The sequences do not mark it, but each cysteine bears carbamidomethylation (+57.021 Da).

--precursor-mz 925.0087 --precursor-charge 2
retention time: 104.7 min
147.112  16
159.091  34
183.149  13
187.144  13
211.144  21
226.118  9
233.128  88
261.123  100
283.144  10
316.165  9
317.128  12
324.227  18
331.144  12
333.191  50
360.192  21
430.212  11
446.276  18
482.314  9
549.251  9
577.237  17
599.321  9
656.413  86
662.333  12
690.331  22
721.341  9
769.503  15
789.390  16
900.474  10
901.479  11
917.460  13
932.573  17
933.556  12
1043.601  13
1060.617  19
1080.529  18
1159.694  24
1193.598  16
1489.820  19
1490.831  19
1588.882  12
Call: PYVGCLVQYLPLLWK
Conf.: 99%
Mods: only the fixed ones | Precursor mass error: +1.1 ppm | Explained intensity: 89% | Cleavages seen: 11 of 14 | Species: Homo sapiens | Observed mass: 1848.003 Da
Assigned peaks:
147.11 y(1)+
333.19 y(2)+
446.28 y(3)+
656.41 y(5)+
769.50 y(6)+
932.57 y(7)+
1060.62 y(8)+
1159.69 y(9)+
1489.82 y(12)+
1588.88 y(13)+
261.12 b(2)+
360.19 b(3)+
577.24 b(5)+
690.33 b(6)+
789.39 b(7)+
917.46 b(8)+
1080.53 b(9)+
1193.60 b(10)+
316.17 y(2)-NH3+
1043.60 y(8)-NH3+
233.13 a(2)+
549.25 a(5)+
662.33 a(6)+
183.15 internal LP-CO
211.14 internal LP
317.13 internal VGC
324.23 internal LPL
331.14 internal GCL
430.21 internal VGCL
159.09 imm W
1490.83 y(12)+ M+1

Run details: Source species: Homo sapiens. Experimental condition: material: cells; genotype: wild type EGFR; extract: EGFR immunoprecipitate; method: AP-MS, Q Exactive. The digestion used trypsin. Precursor fragmentation: HCD.